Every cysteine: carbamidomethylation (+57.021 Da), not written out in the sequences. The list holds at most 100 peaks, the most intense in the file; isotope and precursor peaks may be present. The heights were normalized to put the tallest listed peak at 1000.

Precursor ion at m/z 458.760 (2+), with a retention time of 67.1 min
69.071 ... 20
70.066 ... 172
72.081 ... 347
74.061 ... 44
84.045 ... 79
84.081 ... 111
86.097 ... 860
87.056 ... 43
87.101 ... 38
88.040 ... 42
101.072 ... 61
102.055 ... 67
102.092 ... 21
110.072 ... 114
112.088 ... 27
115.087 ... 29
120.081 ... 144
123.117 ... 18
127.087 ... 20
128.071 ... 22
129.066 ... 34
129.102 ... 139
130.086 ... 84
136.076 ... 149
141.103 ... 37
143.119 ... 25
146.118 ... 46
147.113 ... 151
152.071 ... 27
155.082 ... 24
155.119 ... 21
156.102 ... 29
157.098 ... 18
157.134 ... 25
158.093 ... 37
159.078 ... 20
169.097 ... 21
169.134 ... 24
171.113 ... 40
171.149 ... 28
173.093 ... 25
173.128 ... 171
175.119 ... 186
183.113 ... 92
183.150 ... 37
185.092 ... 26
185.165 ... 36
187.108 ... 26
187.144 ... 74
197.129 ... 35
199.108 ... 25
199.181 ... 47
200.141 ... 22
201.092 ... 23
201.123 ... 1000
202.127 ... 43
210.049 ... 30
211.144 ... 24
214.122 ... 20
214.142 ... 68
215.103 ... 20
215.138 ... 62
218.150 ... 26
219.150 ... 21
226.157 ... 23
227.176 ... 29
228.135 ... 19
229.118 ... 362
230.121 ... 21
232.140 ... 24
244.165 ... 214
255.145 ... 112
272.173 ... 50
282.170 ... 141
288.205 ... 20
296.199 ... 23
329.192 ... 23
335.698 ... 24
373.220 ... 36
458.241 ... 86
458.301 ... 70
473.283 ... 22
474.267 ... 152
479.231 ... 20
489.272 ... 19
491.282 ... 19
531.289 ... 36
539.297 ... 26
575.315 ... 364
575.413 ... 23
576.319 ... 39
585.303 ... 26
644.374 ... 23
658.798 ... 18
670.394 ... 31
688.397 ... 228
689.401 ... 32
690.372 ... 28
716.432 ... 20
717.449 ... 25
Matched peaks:
201.12,a2+
86.10,immonium L/I
575.32,y5+
229.12,b2+
688.40,y6+
175.12,y1+
70.07,immonium P
474.27,y4+
255.15,y2-NH3+
187.14,int LT-CO
215.14,int LT
272.17,y2+
199.18,int LL-CO
74.06,immonium T
202.13,a2+ isotope
88.04,a1+
171.11,int TP-CO
576.32,y5+ isotope
87.10,immonium L/I isotope
158.09,y1-NH3+
373.22,y3+
197.13,int LT-H2O
689.40,y6+ isotope
670.39,y6-H2O+
227.18,int LL
112.09,immonium R-NH3
199.11,int TP
335.70,y6-H2O++
230.12,b2+ isotope
Ranking: {"DLLTTTPR": "99%"}
Modified residues: none
Monoisotopic mass: 915.5025 Da
Precursor neutral mass: 915.505 Da

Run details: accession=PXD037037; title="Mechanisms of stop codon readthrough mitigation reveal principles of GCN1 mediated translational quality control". Species listed for the study: Caenorhabditis elegans and Homo sapiens. Proteins were digested with trypsin. Instrument: Q Exactive HF (fragmentation by HCD).